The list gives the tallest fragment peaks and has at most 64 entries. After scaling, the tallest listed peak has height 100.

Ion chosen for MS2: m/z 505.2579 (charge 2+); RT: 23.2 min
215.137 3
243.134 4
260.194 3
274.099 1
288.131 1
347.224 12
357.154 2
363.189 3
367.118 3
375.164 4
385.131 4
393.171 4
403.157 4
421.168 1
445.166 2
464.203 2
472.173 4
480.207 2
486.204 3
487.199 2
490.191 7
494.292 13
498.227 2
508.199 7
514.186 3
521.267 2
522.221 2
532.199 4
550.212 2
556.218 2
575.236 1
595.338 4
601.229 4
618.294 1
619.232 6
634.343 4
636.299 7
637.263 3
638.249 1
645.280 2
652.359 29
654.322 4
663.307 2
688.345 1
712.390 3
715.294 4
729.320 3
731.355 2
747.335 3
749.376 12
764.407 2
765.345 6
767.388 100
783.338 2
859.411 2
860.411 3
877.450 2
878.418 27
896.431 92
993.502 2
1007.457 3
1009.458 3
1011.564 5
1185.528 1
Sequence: IEDGTFSKL (confidence 99%)
Mods: none
Monoisotopic mass: 1008.5128 Da
Explained intensity: 69%
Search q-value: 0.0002
From protein: Mimecan (OGN, P20774)
Neutral mass: 1008.501 Da
Residues the ladder does not order: none
What each peak is: 215.137 = a2, 243.134 = b2, 260.194 = y2, 274.099 = internal-DGT, 347.224 = y3, 393.171 = internal-GTFS, 421.168 = internal-DGTF, 494.292 = y4, 595.338 = y5, 634.343 = y6-H2O, 645.280 = b6-H2O, 652.359 = y6, 749.376 = y7-H2O, 767.388 = y7, 860.411 = b8-H2O, 878.418 = b8, 896.431 = y8

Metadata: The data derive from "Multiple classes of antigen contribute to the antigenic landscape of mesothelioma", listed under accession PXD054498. The specimen is from Homo sapiens. Experimental condition: material: pleural effusion cells; clinical group: epithelioid malignant pleural mesothelioma; extract: HLA class I peptides (W6/32 immunoprecipitation). The peptides were not produced by a protease digestion step. The experiment used Bruker Daltonics timsTOF series as its mass spectrometer.